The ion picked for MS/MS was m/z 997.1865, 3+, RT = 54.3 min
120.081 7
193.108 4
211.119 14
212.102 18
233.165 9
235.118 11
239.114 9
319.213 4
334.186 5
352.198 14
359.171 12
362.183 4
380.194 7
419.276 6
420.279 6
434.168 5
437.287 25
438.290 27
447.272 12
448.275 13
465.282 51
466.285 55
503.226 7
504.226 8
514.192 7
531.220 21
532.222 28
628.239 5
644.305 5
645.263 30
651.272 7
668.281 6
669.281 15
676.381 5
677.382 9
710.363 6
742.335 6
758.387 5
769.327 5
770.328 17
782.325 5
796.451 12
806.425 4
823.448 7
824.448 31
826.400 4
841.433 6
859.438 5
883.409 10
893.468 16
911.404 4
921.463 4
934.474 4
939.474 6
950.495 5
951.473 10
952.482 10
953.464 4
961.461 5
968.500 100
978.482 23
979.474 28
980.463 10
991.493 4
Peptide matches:
- FLEQQNQVLQTKWELLQQVD[+57.0215]TSTR | 10%
- M[+15.9949]WTPRPALHVHVILYSPIHRC[+57.0215]YAR | 10%
- FLEQQNQVLQTKWE[+57.0215]LLQQVDTSTR | 10%
- FLE[+57.0215]QQNQVLQTKWELLQQVDTSTR | 5%
Observed mass: 2988.538 Da
Fragment matches under the best match: 233.165: a2, 120.081: imm. F, 758.387: y12-NH3²⁺, 991.493: y8, 934.474: b15-H2O²⁺

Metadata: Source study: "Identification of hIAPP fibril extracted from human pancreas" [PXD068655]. The sample was prepared from Homo sapiens. Conditions of this sample: material: pancreas, extracted amyloid fibrils; extract: HFIP-treated fibrils, SDS-PAGE gel band at hIAPP size, in-gel tryptic digest. Proteins were cut into peptides with trypsin. The spectra come from Q Exactive, and fragmentation was by HCD.